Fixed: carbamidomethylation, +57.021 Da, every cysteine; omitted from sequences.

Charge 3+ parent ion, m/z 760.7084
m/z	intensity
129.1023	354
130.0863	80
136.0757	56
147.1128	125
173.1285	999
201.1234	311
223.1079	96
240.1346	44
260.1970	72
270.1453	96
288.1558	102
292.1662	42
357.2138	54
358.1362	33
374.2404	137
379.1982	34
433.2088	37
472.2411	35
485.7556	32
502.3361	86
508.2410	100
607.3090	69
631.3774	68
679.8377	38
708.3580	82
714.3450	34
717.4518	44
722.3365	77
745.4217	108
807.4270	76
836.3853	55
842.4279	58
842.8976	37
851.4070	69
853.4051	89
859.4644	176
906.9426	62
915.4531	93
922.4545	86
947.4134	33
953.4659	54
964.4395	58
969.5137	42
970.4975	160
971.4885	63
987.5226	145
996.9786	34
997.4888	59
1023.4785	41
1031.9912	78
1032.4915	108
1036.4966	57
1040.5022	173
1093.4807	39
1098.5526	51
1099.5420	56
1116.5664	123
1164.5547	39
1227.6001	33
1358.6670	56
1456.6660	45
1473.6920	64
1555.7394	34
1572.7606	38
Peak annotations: 147.11 y(1) +K; 260.20 y(2) +L; 374.24 y(3) +N; 502.34 y(4) +K; 631.38 y(5) +E; 745.42 y(6) +N; 859.46 y(7) +N; 987.52 y(8) +Q; 1116.57 y(9) +E; 1358.67 y(11) +NQ; 679.84 y(11) 2+; 1473.69 y(12) +N(+0.98); 1572.76 y(13) +V; 851.41 y(14) 2+ +E; 915.45 y(15) 2+ +K; 996.98 y(16) 2+ +Y; 1040.50 y(17) 2+ +S; 201.12 b(2) +SI; 288.16 b(3) +S; 708.36 b(6) +YKE; 807.43 b(7) +V; 922.45 b(8) +N(+0.98); 1036.50 b(9) +N; 1164.55 b(10) +Q; 129.10 y(1)-H2O; 130.09 y(1)-NH3; 357.21 y(3)-NH3; 969.51 y(8)-H2O; 970.50 y(8)-NH3; 485.76 y(8)-NH3 2+; 1098.55 y(9)-H2O; 1099.54 y(9)-NH3; 1227.60 y(10)-NH3; 1456.67 y(12)-NH3; 1555.74 y(13)-NH3; 842.90 y(14)-NH3 2+; 906.94 y(15)-NH3 2+; 1031.99 y(17)-NH3 2+; 270.15 b(3)-H2O; 433.21 b(4)-H2O; 173.13 a(2); 292.17 internal-YK; 358.14 internal-N(+0.98)NQ; 379.20 internal-SYK; 472.24 internal-KEVN(+0.98); 508.24 internal-SYKE; 136.08 immonium Y; 971.49 y(8)-NH3 13C; 997.49 y(16) 2+ 13C; 1032.49 y(17)-NH3 2+ 13C
Peptide: SISYKEVN(+0.98)NQEQNNEKNLK (confident, 99%)
Monoisotopic mass: 2279.1030 Da
Precursor mass error: +0.2 ppm
Share of listed intensity explained: 87%
Cleavages seen: 17 of 18
Precursor neutral mass: 2279.103 Da

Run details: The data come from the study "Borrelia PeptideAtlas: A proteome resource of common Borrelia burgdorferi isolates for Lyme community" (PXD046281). Origin (species): Borreliella burgdorferi. Recorded for this sample: run type: fraction series; strain: B31-5A4; extract: total proteome, high pH reversed-phase fractionation; fraction: fraction 8.